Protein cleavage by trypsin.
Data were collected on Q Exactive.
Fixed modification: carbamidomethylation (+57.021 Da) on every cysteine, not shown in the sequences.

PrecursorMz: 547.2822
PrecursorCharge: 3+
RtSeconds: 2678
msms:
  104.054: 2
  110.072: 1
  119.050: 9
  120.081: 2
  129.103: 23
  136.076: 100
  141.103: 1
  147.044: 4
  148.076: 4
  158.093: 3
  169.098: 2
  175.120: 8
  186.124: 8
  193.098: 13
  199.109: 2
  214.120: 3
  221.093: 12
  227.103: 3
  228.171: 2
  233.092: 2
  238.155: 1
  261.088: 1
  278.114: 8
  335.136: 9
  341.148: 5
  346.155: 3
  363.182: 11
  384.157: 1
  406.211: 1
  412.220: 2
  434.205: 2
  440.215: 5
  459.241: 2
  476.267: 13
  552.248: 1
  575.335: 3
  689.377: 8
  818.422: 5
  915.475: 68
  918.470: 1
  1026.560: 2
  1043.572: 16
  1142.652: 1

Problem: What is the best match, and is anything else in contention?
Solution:
1. YGYNVKPENVIGMR (0.99)

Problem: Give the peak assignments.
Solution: 136.076 is immonium Y, 915.475 is y8, 1043.572 is y9, 193.098 is a2, 476.267 is y4, 221.093 is b2, 363.182 is y3, 335.136 is internal-GYN, 186.124 is internal-NV-28, 689.377 is y6, 175.120 is y1, 278.114 is internal-YN, 440.215 is internal-PENV, 341.148 is internal-PEN, 818.422 is y7, 575.335 is y5, 158.093 is y1-17, 214.120 is internal-NV, 227.103 is internal-PE, 346.155 is y3-17, 228.171 is internal-VK, 434.205 is internal-GYNV, 199.109 is internal-PE-28, 459.241 is y4-17, 104.054 is immonium M, 384.157 is b3

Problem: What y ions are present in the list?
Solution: y1, y3, y4, y5, y6, y7, y8 and y9.

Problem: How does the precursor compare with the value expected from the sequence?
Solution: Referenced to the computed m/z of 547.2802, the error is +3.6 ppm.

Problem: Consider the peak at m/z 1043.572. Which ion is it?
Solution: The ion observed at m/z 1043.572 is y9. It represents the last 9 residues (KPENVIGMR), charge 1+.